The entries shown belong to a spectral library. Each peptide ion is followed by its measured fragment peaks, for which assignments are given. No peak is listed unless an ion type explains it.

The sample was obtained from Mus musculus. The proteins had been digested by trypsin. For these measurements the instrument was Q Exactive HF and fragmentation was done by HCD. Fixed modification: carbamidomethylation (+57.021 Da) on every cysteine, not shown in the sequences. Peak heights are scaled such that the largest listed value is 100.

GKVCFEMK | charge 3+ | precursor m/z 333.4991
120.081 100 imm F
129.103 66 y1-H2O
130.087 35 y1-NH3
133.043 6 imm C(cam)
147.113 33 y1
186.124 17 b2
249.123 4 internal-FE-CO
260.107 3 internal-VC
267.182 11 b3-H2O
277.119 4 internal-FE
278.153 12 y2
285.192 7 b3
389.186 20 y3-H2O
437.149 3 internal-CFE
445.224 4 b4
Confidence in the match: 99%

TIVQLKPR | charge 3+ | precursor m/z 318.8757
112.087 5 imm R-NH3
158.093 12 y1-NH3
175.119 49 y1
187.144 100 a2
197.129 6 b2-H2O
228.135 20 internal-VQ
255.145 16 y2-NH3
272.172 46 y2
312.694 10 y5-NH3²⁺
400.267 25 y3
513.352 78 y4
624.383 14 y5-NH3
641.411 37 y5
740.477 5 y6
Confidence in the match: 99%

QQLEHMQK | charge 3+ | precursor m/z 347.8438
110.072 100 imm H
129.103 75 y1-H2O
130.087 33 y1-NH3
147.113 24 y1
239.114 41 b2-H2O
240.098 15 b2-NH3
257.161 14 y2-H2O
258.145 24 y2-NH3
275.172 9 y2
352.198 16 b3-H2O
380.139 11 internal-EHM-H2O
380.193 10 internal-LEH
398.150 10 internal-EHM
406.212 21 y3
481.241 30 b4-H2O
543.272 11 y4
618.300 12 b5-H2O
Confidence in the match: 99%

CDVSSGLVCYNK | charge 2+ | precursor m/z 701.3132
129.103 32 y1-H2O
130.087 7 y1-NH3
133.043 31 a1
136.076 15 imm Y
147.113 13 y1
187.108 6 internal-VS
244.129 7 y2-NH3
248.070 21 a2
258.054 9 b2-H2O
261.156 24 y2
276.065 100 b2
296.107 14 internal-CY-CO
324.102 12 internal-CY
345.177 6 internal-SSGL
347.139 14 a3
375.133 35 b3
424.219 22 y3
438.145 7 internal-CYN
567.225 8 y4-NH3
584.251 44 y4
683.320 17 y5
853.427 13 y7
940.457 13 y8
1027.489 21 y9
1126.556 9 y10
Confidence in the match: 99%